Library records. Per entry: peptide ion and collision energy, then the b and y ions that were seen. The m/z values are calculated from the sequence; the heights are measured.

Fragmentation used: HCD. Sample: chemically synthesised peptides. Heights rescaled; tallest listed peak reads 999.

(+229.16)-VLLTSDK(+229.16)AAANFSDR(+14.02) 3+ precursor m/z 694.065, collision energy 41
189.135	999	y1
304.162	30	y2
329.239	619	b1
391.194	30	y3
442.323	380	b2
538.262	40	y4
555.407	160	b3
608.389	70	b7++
611.841	240	y9++
643.908	80	b8++
652.305	30	y5
656.454	50	b4
669.354	20	y10++
679.426	80	b9++
712.870	30	y11++
714.945	50	b10++
723.342	50	y6
763.394	50	y12++
771.966	70	b11++
794.379	50	y7
819.936	50	y13++
845.501	20	b12++
858.513	100	b6
865.416	60	y8
876.478	80	y14++
946.530	20	b14++
1222.674	10	y9
1424.733	20	y11
1525.781	10	y12

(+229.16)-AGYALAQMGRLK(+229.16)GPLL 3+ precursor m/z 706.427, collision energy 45
132.102	50	y1
245.186	60	y2
301.207	310	b1
342.239	80	y3
358.229	390	b2
521.292	679	b3
592.329	999	b4
705.413	679	b5
706.934	50	y11++
756.518	160	y5
776.450	400	b6
869.602	60	y6
904.509	180	b7
1092.571	50	b9
1213.765	50	y9
1341.824	60	y10
1412.861	80	y11

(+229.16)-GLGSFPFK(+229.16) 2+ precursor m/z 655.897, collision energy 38
287.192	420	b1
376.276	719	y1
400.276	300	b2
457.297	200	b3
523.344	90	y2
544.329	529	b4
620.397	999	y3
691.398	460	b5
767.465	130	y4
854.497	70	y5
911.519	100	y6
935.519	50	b7

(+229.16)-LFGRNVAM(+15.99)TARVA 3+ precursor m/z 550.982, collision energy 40
189.123	135	y2
343.254	416	b1
345.224	94	y3
352.226	510	b4++
409.248	270	b5++
416.262	999	y4
458.782	239	b6++
490.323	312	b2
494.301	385	b7++
517.309	427	y5
547.344	260	b3
567.818	104	b8++
618.342	73	b9++
653.861	42	b10++
654.846	52	y12++
664.345	73	y6
703.445	31	b4
735.382	83	y7
948.493	21	y9

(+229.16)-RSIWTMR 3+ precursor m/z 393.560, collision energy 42
175.119	999	y1
193.639	320	b1++
237.155	150	b2++
293.697	60	b3++
306.159	180	y2
386.271	50	b1
386.737	70	b4++
407.207	480	y3
437.261	60	b5++
473.303	90	b2
586.387	30	b3
593.286	270	y4
706.370	40	y5
772.467	10	b4
793.403	70	y6

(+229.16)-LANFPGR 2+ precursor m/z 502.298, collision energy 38
175.119	639	y1
232.140	30	y2
329.193	300	y3
343.254	370	b1
414.291	250	b2
476.262	130	y4
528.334	999	b3
590.305	120	y5
661.342	430	y6
675.403	669	b4
772.456	20	b5
829.477	170	b6

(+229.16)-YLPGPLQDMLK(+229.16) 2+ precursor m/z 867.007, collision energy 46
376.276	300	y1
393.234	999	b1
489.360	130	y2
506.318	250	b2
603.370	10	b3
620.400	180	y3
660.392	80	b4
735.427	90	y4
863.486	40	y5
976.570	20	y6
1073.623	20	y7
1113.614	10	b8
1130.644	20	y8
1227.697	20	y9

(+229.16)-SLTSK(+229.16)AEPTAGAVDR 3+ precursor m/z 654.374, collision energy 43
175.119	999	y1
290.146	60	y2
317.202	320	b1
389.214	40	y3
430.286	150	b2
460.251	30	y4
488.316	150	b5++
517.273	70	y5
523.834	120	b6++
531.334	100	b3
588.355	280	b7++
618.366	50	b4
636.882	30	b8++
672.378	10	y11++
687.406	50	b9++
689.358	40	y7
715.894	20	y12++
722.924	30	b10++
751.435	110	b11++
766.418	30	y13++
786.410	280	y8
786.953	30	b12++
822.960	10	y14++
894.001	20	b14++
915.453	40	y9
975.624	10	b5
986.490	60	y10

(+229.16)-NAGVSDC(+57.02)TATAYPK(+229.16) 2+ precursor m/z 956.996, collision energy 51
344.213	979	b1
376.276	340	y1
415.250	519	b2
472.272	999	b3
473.328	480	y2
571.340	410	b4
636.392	20	y3
658.372	110	b5
773.399	340	b6
933.430	70	b7
1034.477	30	b8
1105.515	10	b9

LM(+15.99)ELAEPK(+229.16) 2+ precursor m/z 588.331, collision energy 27
261.127	210	b2
376.276	50	y1
390.169	340	b3
458.271	10	y6++
473.328	999	y2
503.253	160	b4
531.789	40	y7++
574.291	90	b5
602.371	270	y3
673.408	390	y4
703.333	120	b6
786.492	100	y5
915.535	200	y6